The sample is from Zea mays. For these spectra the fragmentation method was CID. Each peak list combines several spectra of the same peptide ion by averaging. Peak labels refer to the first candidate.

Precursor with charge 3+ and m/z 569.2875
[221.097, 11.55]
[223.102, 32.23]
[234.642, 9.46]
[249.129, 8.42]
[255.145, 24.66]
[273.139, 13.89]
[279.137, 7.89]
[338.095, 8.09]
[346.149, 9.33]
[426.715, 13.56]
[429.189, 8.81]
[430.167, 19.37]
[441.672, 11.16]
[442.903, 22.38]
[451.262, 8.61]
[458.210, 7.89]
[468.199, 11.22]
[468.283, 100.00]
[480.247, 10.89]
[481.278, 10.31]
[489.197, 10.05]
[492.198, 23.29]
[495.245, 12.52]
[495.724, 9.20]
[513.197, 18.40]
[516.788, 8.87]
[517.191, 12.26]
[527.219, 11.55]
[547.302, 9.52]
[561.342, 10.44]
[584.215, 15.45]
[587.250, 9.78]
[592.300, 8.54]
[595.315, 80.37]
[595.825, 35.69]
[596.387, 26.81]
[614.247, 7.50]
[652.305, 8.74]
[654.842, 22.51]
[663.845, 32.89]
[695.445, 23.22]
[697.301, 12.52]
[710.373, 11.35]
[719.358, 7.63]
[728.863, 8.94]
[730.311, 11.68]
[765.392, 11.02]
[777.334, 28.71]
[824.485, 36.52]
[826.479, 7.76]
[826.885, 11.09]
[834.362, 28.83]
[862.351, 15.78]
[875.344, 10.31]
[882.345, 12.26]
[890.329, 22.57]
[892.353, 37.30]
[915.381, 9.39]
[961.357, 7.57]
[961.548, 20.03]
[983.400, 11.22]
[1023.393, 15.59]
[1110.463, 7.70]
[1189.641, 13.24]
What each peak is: {"223.102": "a2", "234.642": "y4²⁺", "255.145": "y2-NH3", "430.167": "internal YEH", "441.672": "b7²⁺", "442.903": "y11³⁺", "451.262": "y4-NH3", "468.283": "y4", "481.278": "y8²⁺", "489.197": "a4", "517.191": "b4", "527.219": "internal YEHP", "595.315": "y10²⁺", "595.825": "y10²⁺ iso1", "596.387": "y5", "614.247": "b5", "654.842": "y11-H2O²⁺", "663.845": "y11²⁺", "695.445": "y6", "719.358": "y12-H2O²⁺", "824.485": "y7", "882.345": "b7", "961.548": "y8", "1110.463": "b9", "1189.641": "y10"}
Best hit: SYEHPMHEVKPVPR [0.99]
PTMs: none | Explained intensity: 54% | Bond coverage: 8 of 13